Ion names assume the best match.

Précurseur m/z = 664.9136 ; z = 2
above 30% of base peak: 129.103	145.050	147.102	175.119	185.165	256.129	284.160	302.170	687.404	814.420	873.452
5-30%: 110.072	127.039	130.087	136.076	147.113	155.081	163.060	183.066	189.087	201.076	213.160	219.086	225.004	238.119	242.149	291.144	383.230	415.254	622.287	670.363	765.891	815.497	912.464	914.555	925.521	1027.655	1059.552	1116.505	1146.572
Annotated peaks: 129.103 y(1)-H2O, 130.087 y(1)-NH3, 147.113 y(1), 189.087 b(2), 284.160 b(3)-H2O, 302.170 b(3), 383.230 internal PTIA, 415.254 b(4), 687.404 y(7), 815.497 y(8), 1027.655 y(10)
Best hit: STLIVKPTIASAK
Probability: 99%
Formula: C60H109N15O18
Calculated mass: 1327.8075 Da
Mass error: +3.9 ppm
Cleavages seen: 6 of 12
Peptide ends: one end was not made by the enzyme

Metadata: Source species: Chlamydomonas reinhardtii. Recorded for this sample: strain: 21gr (CC-1690, mt+); genotype: wild type; material: cilia. Proteolysis was carried out with trypsin. The instrument in this experiment was Q Exactive HF; ions were fragmented by HCD.